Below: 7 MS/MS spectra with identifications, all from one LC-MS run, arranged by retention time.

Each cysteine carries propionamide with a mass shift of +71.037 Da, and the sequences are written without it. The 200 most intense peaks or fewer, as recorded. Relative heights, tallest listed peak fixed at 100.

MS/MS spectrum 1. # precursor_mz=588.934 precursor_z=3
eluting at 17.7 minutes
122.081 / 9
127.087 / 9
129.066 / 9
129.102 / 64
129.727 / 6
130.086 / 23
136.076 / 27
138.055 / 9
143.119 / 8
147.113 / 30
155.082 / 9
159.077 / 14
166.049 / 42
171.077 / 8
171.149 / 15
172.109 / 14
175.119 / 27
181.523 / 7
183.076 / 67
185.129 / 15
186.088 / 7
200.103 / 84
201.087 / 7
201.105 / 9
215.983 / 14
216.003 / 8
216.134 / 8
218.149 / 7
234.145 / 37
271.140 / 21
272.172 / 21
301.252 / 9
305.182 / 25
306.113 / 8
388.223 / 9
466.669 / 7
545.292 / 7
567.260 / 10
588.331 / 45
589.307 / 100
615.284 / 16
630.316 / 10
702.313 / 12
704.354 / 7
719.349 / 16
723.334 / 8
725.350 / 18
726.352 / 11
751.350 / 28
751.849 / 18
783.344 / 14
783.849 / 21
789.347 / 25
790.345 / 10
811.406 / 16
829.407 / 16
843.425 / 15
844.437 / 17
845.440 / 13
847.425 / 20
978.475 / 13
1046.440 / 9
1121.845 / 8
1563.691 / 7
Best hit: AQALRDSSM[Oxidation]SSYM[Oxidation]ASK - almost certain
Formula: C70H117N21O28S2
Matched intensity: 53%
Backbone bonds with an ion: 8 of 15
Order not fixed by the main ion series: A1-Q2, L4-M9, Y12-M13
Peak labels: 147.113 is y1, 234.145 is y2, 305.182 is y3, 615.284 is y5, 702.313 is y6, 789.347 is y7, 783.344 is y14++, 200.103 is b2, 271.140 is b3, 129.102 is y1-H2O, 130.086 is y1-NH3, 216.134 is y2-H2O, 725.350 is y7-CH4SO, 1046.440 is y10-CH4SO, 751.350 is y14-CH4SO++, 183.076 is b2-NH3, 811.406 is b8-H2O, 172.109 is a2, 159.077 is int AS, 185.129 is int AL, 306.113 is int M[Oxidation]AS, 136.076 is immonium Y, 201.105 is b2 M+1, 726.352 is y7-CH4SO M+1, 751.849 is y14-CH4SO++ M+1, 783.849 is y14++ M+1, 790.345 is y7 M+1

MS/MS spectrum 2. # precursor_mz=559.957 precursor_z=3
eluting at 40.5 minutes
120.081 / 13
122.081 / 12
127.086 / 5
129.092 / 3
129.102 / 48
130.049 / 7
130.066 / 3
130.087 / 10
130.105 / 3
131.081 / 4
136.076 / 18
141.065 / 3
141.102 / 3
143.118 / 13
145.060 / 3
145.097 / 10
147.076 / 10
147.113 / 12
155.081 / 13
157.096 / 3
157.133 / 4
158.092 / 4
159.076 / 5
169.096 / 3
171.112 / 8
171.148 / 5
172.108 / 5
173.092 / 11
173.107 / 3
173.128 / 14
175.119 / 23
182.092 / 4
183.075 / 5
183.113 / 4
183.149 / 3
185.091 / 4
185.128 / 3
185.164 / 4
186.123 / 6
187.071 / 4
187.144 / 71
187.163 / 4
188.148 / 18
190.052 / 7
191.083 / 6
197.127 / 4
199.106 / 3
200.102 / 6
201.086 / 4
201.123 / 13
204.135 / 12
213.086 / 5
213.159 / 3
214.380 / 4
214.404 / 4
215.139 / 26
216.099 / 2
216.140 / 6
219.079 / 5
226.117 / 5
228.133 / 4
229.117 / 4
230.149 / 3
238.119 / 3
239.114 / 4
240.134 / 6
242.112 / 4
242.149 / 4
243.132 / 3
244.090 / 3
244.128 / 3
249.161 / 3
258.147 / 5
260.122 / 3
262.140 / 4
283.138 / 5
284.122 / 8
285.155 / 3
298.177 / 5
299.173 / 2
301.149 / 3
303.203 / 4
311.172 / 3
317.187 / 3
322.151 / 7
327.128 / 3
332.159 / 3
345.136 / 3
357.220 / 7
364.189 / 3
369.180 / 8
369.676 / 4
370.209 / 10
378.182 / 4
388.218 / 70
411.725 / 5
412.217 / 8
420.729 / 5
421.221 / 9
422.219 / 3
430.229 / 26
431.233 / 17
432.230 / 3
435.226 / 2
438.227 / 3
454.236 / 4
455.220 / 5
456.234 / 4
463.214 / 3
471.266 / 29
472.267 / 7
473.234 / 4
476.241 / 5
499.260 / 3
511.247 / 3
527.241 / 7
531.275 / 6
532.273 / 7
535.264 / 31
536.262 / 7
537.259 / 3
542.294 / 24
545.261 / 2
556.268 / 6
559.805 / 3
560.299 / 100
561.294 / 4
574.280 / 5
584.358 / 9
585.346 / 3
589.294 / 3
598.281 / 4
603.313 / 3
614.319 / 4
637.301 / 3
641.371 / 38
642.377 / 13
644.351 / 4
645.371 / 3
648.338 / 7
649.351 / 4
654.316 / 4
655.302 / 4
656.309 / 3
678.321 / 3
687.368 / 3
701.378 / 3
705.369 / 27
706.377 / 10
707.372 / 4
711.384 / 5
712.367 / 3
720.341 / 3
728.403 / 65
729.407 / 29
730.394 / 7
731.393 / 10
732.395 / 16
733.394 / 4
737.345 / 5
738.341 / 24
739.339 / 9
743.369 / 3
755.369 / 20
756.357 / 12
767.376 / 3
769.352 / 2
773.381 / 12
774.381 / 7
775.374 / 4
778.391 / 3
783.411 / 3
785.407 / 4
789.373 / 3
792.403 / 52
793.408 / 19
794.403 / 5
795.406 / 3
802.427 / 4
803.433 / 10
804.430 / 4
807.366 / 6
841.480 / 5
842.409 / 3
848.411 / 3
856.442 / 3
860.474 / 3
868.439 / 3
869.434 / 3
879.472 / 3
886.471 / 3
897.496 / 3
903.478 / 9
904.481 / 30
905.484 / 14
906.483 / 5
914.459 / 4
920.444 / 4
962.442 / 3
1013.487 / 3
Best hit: QATKDAGTISGLNVM[Oxidation]R - almost certain
Formula: C68H120N22O25S
Matched intensity: 31%
Backbone bonds with an ion: 11 of 15
Order not fixed by the main ion series: Q1-A2, K4-A6, G7-T8
Peak labels: 175.119 is y1, 322.151 is y2, 421.221 is y3, 535.264 is y4, 648.338 is y5, 705.369 is y6, 792.403 is y7, 532.273 is y10++, 200.102 is b2, 301.149 is b3, 773.381 is b8, 886.471 is b9, 158.092 is y1-NH3, 471.266 is y4-CH4SO, 641.371 is y6-CH4SO, 728.403 is y7-CH4SO, 775.374 is y7-NH3, 182.092 is b2-H2O, 183.075 is b2-NH3, 283.138 is b3-H2O, 284.122 is b3-NH3, 412.217 is b4-NH3, 527.241 is b5-NH3, 598.281 is b6-NH3, 654.316 is b7-H2O, 655.302 is b7-NH3, 755.369 is b8-H2O, 756.357 is b8-NH3, 378.182 is b8-H2O++, 868.439 is b9-H2O, 435.226 is b9-NH3++, 1013.487 is b11-NH3, 743.369 is b15-H2O++, 172.108 is a2, 244.090 is int DAG, 285.155 is int GLN, 472.267 is y4-CH4SO M+1, 642.377 is y6-CH4SO M+1, 656.309 is b7-NH3 M+1, 706.377 is y6 M+1, 729.407 is y7-CH4SO M+1, 774.381 is b8 M+1, 793.408 is y7 M+1, 869.434 is b9-H2O M+1

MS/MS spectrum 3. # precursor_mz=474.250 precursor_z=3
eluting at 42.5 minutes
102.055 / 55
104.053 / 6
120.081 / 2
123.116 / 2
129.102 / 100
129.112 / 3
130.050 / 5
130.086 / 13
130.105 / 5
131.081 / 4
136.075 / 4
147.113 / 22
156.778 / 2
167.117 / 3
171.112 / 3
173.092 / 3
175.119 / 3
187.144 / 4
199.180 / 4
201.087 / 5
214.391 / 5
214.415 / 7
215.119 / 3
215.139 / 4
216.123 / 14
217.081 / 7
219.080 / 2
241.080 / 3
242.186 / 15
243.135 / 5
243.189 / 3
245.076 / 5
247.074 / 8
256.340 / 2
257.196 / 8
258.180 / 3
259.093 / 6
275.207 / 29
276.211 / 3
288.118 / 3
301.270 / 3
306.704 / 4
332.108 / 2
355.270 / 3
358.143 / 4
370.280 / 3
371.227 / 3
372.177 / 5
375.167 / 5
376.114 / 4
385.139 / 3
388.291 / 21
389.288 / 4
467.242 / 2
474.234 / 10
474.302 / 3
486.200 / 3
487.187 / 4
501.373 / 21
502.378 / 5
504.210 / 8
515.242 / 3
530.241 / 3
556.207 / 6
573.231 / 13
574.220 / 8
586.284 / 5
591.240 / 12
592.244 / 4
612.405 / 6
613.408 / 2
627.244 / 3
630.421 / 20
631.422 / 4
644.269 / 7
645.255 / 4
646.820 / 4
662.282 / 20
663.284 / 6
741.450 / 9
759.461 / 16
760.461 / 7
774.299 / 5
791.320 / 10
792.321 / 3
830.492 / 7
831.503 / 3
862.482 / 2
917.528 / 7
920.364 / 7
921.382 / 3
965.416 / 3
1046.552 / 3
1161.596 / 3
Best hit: KMDESAEELLKK - almost certain
Formula: C60H105N15O22S
Matched intensity: 82%
Backbone bonds with an ion: 11 of 11
Order not fixed by the main ion series: none
Peak labels: 147.113 is y1, 275.207 is y2, 388.291 is y3, 501.373 is y4, 630.421 is y5, 759.461 is y6, 830.492 is y7, 917.528 is y8, 1046.552 is y9, 1161.596 is y10, 646.820 is y11++, 375.167 is b3, 504.210 is b4, 591.240 is b5, 662.282 is b6, 791.320 is b7, 920.364 is b8, 129.102 is y1-H2O, 130.086 is y1-NH3, 257.196 is y2-H2O, 258.180 is y2-NH3, 370.280 is y3-H2O, 612.405 is y5-H2O, 306.704 is y5-H2O++, 741.450 is y6-H2O, 371.227 is y6-H2O++, 358.143 is b3-NH3, 486.200 is b4-H2O, 487.187 is b4-NH3, 573.231 is b5-H2O, 574.220 is b5-NH3, 644.269 is b6-H2O, 645.255 is b6-NH3, 774.299 is b7-NH3, 173.092 is int AE-CO, 201.087 is int AE, 215.139 is int EL-CO, 217.081 is int ES, 219.080 is int MD-CO, 241.080 is int EE-H2O, 242.186 is int LK, 243.135 is int EL, 245.076 is int DE, 247.074 is int MD, 259.093 is int EE, 288.118 is int ESA, 332.108 is int DES, 355.270 is int LLK, 372.177 is int EEL, 376.114 is int MDE, 102.055 is immonium E, 104.053 is immonium M, 243.189 is int LK M+1, 276.211 is y2 M+1, 502.378 is y4 M+1, 592.244 is b5 M+1, 613.408 is y5-H2O M+1, 631.422 is y5 M+1, 663.284 is b6 M+1, 760.461 is y6 M+1, 792.321 is b7 M+1

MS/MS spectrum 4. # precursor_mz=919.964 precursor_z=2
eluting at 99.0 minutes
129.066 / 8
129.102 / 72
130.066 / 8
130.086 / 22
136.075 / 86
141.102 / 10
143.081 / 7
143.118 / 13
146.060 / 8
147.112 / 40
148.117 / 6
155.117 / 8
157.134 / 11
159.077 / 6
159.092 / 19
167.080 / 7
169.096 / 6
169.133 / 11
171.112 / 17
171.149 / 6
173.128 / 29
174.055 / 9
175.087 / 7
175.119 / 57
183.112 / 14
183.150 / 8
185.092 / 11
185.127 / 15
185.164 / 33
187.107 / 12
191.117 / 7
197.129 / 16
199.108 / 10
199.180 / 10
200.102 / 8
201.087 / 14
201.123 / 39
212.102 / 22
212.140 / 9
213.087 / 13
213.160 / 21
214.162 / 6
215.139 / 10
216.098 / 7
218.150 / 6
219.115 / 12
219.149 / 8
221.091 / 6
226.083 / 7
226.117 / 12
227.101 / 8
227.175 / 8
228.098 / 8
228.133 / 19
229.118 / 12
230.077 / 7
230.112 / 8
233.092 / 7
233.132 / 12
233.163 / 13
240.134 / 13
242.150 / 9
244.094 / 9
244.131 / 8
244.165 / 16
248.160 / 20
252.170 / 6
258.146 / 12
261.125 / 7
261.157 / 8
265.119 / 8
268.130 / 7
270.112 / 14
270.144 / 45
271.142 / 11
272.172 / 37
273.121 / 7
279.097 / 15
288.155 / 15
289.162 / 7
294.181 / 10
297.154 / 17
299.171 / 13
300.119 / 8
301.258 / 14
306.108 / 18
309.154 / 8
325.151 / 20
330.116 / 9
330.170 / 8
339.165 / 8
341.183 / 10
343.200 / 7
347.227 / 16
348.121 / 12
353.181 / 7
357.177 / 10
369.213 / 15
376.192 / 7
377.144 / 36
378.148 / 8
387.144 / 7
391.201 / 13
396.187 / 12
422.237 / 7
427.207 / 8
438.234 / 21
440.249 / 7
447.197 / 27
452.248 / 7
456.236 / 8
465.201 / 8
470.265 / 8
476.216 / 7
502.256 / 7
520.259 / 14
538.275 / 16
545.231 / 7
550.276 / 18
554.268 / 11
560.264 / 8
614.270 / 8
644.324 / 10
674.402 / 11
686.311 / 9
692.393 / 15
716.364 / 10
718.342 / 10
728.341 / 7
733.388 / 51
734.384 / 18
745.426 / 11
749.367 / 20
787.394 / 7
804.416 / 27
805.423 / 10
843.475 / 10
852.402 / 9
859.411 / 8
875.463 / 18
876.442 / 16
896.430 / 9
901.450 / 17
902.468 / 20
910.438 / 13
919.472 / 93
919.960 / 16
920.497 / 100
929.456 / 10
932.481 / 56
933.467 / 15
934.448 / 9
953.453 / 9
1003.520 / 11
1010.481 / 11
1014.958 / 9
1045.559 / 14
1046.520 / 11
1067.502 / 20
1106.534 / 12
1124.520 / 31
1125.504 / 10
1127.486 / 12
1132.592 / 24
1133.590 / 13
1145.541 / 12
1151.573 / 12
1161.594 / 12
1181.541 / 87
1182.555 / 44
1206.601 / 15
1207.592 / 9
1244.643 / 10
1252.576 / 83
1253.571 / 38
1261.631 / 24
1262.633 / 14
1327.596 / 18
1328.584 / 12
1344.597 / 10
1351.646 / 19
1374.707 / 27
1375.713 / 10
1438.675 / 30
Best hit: SISISVAGGGGGFGAAGGFGGR - almost certain
Formula: C79H123N25O26
Matched intensity: 24%
Backbone bonds with an ion: 16 of 21
Order not fixed by the main ion series: G14-A16, G17-F19
Peak labels: 175.119 is y1, 289.162 is y3, 550.276 is y6, 749.367 is y9, 896.430 is y10, 953.453 is y11, 1010.481 is y12, 1067.502 is y13, 1124.520 is y14, 1181.541 is y15, 1252.576 is y16, 1351.646 is y17, 1438.675 is y18, 876.442 is y21++, 201.123 is b2, 288.155 is b3, 183.112 is b2-H2O, 270.144 is b3-H2O, 173.128 is a2, 919.960 is precursor++, 200.102 is int GAA, 228.133 is int VAG, 240.134 is int SVA-H2O, 258.146 is int SVA, 1182.555 is y15 M+1, 1253.571 is y16 M+1

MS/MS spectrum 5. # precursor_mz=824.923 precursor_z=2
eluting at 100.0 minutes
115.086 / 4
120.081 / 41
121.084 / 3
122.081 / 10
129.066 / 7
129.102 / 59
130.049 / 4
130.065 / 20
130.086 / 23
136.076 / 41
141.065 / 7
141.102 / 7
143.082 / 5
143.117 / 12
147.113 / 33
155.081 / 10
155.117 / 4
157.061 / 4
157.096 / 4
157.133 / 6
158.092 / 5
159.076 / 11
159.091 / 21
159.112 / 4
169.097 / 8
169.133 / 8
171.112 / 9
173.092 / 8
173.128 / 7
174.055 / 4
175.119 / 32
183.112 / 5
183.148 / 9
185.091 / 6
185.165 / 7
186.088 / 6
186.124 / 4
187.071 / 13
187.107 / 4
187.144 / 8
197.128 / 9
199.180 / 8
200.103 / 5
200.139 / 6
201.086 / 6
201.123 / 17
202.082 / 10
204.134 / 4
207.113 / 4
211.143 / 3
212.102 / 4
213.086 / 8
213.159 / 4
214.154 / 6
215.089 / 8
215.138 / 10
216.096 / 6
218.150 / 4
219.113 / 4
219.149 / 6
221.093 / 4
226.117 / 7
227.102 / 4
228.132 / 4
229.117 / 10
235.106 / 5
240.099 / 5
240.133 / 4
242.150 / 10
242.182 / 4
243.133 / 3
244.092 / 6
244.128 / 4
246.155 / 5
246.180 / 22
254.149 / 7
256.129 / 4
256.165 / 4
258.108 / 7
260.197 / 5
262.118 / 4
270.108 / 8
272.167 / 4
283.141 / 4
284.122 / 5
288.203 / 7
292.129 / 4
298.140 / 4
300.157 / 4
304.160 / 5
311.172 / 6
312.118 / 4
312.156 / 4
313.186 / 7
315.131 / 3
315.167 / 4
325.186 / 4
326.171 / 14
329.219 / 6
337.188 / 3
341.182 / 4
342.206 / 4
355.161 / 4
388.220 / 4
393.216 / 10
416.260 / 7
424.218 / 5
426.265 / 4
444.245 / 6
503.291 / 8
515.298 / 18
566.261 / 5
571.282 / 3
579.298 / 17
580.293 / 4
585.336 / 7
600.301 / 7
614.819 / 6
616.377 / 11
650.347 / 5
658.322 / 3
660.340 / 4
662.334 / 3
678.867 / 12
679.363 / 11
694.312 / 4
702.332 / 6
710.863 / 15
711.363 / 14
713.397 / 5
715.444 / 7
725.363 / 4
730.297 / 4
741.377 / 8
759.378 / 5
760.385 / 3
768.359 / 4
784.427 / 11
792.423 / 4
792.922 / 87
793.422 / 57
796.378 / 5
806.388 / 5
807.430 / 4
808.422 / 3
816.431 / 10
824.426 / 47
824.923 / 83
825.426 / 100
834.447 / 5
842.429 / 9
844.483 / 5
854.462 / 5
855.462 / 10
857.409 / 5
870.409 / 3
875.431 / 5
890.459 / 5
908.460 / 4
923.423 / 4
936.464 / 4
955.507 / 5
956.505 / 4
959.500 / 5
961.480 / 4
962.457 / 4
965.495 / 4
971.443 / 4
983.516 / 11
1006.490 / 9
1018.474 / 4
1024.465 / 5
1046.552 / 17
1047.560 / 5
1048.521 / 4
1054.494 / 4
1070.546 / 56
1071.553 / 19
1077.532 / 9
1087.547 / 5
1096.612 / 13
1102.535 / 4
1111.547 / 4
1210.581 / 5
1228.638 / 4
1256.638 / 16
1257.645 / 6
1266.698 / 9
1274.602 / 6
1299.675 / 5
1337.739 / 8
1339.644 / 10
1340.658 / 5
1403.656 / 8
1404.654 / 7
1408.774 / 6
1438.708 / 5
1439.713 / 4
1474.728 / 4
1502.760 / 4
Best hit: LDLAGRDLTDWM[Oxidation]VK - almost certain
Formula: C72H117N19O23S
Matched intensity: 39%
Backbone bonds with an ion: 7 of 13
Order not fixed by the main ion series: L1-D2, L3-D7, T9-D10
Peak labels: 147.113 is y1, 246.180 is y2, 393.216 is y3, 579.298 is y4, 908.460 is y7, 710.863 is y12++, 229.117 is b2, 854.462 is b8, 1070.546 is b10, 1403.656 is b12, 702.332 is b12++, 129.102 is y1-H2O, 130.086 is y1-NH3, 329.219 is y3-CH4SO, 515.298 is y4-CH4SO, 678.867 is y12-CH4SO++, 759.378 is y13-H2O++, 201.123 is a2, 792.922 is precursor-CH4SO++, 824.923 is precursor++, 242.150 is int LAG, 159.091 is immonium W, 679.363 is y12-CH4SO++ M+1, 711.363 is y12++ M+1, 793.422 is precursor-CH4SO++ M+1, 825.426 is precursor++ M+1, 1071.553 is b10 M+1, 1404.654 is b12 M+1

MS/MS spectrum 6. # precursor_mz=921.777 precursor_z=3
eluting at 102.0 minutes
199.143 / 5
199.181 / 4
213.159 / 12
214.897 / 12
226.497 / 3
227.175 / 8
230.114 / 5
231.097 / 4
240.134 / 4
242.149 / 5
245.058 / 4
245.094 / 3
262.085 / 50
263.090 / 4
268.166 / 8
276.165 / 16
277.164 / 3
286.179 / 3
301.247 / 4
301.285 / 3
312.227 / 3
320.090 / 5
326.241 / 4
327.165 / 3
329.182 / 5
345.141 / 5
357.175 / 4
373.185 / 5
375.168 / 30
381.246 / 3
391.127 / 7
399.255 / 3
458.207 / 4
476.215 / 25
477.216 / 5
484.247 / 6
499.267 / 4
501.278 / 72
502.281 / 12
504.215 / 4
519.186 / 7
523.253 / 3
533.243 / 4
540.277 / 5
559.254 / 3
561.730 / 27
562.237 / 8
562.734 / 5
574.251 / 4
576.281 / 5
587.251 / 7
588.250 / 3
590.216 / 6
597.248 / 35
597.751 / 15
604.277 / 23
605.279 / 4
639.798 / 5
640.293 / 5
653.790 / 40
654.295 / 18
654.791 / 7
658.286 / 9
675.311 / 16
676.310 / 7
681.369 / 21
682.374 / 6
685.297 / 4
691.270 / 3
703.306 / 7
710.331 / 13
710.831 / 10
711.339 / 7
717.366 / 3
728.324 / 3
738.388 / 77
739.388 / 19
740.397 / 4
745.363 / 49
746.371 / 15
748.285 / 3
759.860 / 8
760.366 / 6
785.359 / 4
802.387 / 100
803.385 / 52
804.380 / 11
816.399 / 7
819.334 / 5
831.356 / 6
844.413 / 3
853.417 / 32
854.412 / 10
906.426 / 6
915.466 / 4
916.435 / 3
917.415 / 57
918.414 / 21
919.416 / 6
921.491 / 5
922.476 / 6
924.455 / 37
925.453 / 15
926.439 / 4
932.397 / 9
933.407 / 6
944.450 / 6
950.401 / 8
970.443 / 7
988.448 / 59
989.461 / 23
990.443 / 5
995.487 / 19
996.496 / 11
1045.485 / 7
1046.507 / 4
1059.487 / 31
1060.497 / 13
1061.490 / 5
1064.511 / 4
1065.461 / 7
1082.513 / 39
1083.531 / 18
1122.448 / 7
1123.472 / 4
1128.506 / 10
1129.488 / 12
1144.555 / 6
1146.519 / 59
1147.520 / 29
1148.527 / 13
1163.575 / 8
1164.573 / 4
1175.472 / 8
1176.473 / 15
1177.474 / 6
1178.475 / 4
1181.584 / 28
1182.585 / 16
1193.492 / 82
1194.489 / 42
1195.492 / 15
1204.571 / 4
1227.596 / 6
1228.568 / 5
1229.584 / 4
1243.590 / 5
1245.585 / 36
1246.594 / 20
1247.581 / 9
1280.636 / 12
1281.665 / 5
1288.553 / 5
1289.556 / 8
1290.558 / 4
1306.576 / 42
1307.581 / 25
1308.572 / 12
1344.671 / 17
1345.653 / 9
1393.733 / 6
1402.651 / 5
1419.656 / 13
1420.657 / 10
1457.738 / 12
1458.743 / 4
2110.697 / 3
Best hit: NM[Oxidation]ITGAAQMDGGILVVSATDGPM[Oxidation]PQTR - highly likely; NM[Oxidation]ITGAAQMDGGILVVSTADGPM[Oxidation]PQTR - less likely
These differ by one swap of neighbours.
Formula: C113H191N33O41S3
Matched intensity: 36%
Backbone bonds with an ion: 12 of 26
Order not fixed by the main ion series: N1-M2, Q8-M9, D10-T19, P22-M23, P24-Q25, T26-R27
Peak labels for the leading candidate: 276.165 is y2, 501.278 is y4, 745.363 is y6, 373.185 is y6++, 802.387 is y7, 917.415 is y8, 915.466 is y18++, 1144.555 is y23++, 262.085 is b2, 375.168 is b3, 476.215 is b4, 533.243 is b5, 604.277 is b6, 675.311 is b7, 484.247 is y4-NH3, 681.369 is y6-CH4SO, 738.388 is y7-CH4SO, 853.417 is y8-CH4SO, 245.058 is b2-NH3, 458.207 is b4-H2O, 540.277 is b6-CH4SO, 587.251 is b6-NH3, 658.286 is b7-NH3, 785.359 is b8-H2O, 576.281 is a6, 230.114 is int TGA, 312.227 is int LVV, 326.241 is int ILV, 327.165 is int PQT, 345.141 is int ATDG, 263.090 is b2 M+1, 477.216 is b4 M+1, 502.281 is y4 M+1, 588.250 is b6-NH3 M+1, 605.279 is b6 M+1, 676.310 is b7 M+1, 682.374 is y6-CH4SO M+1, 739.388 is y7-CH4SO M+1, 740.397 is y7-CH4SO M+2, 746.371 is y6 M+1, 803.385 is y7 M+1, 918.414 is y8 M+1, 919.416 is y8 M+2

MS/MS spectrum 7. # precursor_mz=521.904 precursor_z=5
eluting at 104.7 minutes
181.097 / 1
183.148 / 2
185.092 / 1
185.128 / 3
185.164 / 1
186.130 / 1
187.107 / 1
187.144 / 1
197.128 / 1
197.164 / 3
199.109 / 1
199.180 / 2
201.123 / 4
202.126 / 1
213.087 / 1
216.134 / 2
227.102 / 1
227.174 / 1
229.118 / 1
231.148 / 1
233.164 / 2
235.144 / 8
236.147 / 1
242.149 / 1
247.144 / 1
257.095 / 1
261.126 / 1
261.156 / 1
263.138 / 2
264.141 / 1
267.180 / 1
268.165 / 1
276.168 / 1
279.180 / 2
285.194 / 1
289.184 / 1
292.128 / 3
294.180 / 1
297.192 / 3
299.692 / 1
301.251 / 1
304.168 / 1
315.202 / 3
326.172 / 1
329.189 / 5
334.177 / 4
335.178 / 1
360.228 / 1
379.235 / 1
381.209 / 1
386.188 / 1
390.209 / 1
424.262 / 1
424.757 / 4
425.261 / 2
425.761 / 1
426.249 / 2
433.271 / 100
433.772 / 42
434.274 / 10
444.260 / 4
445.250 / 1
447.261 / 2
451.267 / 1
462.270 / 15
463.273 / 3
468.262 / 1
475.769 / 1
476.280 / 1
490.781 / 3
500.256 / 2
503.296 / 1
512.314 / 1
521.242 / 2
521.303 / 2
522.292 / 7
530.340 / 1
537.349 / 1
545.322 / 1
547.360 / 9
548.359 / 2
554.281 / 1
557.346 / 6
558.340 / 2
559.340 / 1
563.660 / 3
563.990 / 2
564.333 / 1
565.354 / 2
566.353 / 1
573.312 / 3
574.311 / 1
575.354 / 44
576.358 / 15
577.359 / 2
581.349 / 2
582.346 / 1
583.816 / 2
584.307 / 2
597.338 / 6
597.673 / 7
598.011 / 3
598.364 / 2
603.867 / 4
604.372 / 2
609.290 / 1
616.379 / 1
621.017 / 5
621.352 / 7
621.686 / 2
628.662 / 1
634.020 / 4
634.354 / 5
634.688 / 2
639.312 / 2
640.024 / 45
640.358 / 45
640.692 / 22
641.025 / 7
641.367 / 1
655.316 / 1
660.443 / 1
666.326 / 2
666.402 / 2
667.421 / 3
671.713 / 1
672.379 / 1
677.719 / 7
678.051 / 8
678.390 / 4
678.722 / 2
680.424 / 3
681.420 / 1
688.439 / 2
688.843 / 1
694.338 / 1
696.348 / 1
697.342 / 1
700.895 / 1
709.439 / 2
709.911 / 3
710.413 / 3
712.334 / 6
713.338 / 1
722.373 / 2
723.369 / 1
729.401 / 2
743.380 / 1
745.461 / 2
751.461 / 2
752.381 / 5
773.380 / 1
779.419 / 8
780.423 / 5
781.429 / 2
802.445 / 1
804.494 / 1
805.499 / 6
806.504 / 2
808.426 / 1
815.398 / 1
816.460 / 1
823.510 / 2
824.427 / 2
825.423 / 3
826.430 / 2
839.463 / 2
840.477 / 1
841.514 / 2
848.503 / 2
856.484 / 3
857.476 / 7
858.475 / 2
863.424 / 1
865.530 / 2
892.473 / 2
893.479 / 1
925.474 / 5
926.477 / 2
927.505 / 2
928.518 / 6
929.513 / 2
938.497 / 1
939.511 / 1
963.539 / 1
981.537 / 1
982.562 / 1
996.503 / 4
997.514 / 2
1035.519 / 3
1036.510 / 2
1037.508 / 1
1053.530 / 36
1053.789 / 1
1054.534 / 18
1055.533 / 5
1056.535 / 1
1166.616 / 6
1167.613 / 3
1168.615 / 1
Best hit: KSVFIIGATNRPDIIDPAVLRPGR - almost certain
Formula: C117H197N35O32
Matched intensity: 62%
Backbone bonds with an ion: 14 of 23
Order not fixed by the main ion series: K1-S2, N10-R11, P12-D13, P17-V19, L20-R21, P22-R24
Peak labels: 329.189 is y3, 299.692 is y5++, 865.530 is y8, 433.271 is y8++, 289.184 is y8+++, 490.781 is y9++, 603.867 is y11++, 709.911 is y13++, 563.660 is y15+++, 597.338 is y16+++, 621.017 is y17+++, 640.024 is y18+++, 677.719 is y19+++, 216.134 is b2, 315.202 is b3, 462.270 is b4, 575.354 is b5, 688.439 is b6, 745.461 is b7, 468.262 is y4-NH3, 581.349 is y5-NH3, 680.424 is y6-NH3, 751.461 is y7-NH3, 848.503 is y8-NH3, 424.757 is y8-NH3++, 963.539 is y9-NH3, 199.109 is b2-NH3, 297.192 is b3-H2O, 444.260 is b4-H2O, 557.346 is b5-H2O, 434.274 is a4, 547.360 is a5, 660.443 is a6, 185.092 is int PD-CO, 187.107 is int SV, 199.180 is int II-CO, 201.123 is int DI-CO, 213.087 is int PD, 227.174 is int II, 229.118 is int DI, 242.149 is int IGA, 247.144 is int VF, 268.165 is int PAV, 326.172 is int PDI, 334.177 is int SVF, 360.228 is int VFI, 447.261 is int SVFI, 537.349 is int PAVLR, 554.281 is int PDIID, 202.126 is int DI-CO M+1, 335.178 is int SVF M+1, 425.261 is y8-NH3++ M+1, 425.761 is y8-NH3++ M+2, 433.772 is y8++ M+1, 463.273 is b4 M+1, 548.359 is a5 M+1, 563.990 is y15+++ M+1, 576.358 is b5 M+1, 577.359 is b5 M+2, 597.673 is y16+++ M+1, 598.011 is y16+++ M+2, 604.372 is y11++ M+1, 621.352 is y17+++ M+1, 621.686 is y17+++ M+2, 640.358 is y18+++ M+1, 640.692 is y18+++ M+2, 641.025 is y18+++ M+3, 678.051 is y19+++ M+1, 678.390 is y19+++ M+2, 678.722 is y19+++ M+3, 710.413 is y13++ M+1

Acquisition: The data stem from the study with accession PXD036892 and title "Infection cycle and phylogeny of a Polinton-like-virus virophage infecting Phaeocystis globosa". The study isolates and characterises a virophage (PgVV-14T) that co-infects the alga Phaeocystis globosa together with the giant virus PgV-14T. Proteomics was done on purified viral particles, a virophage-only lysate, and infected versus control cells at early, middle and late infection (4, 6 and 8 h). Sample conditions: method: Q Exactive HF. Enzymatic digestion was performed using trypsin. These are HCD spectra.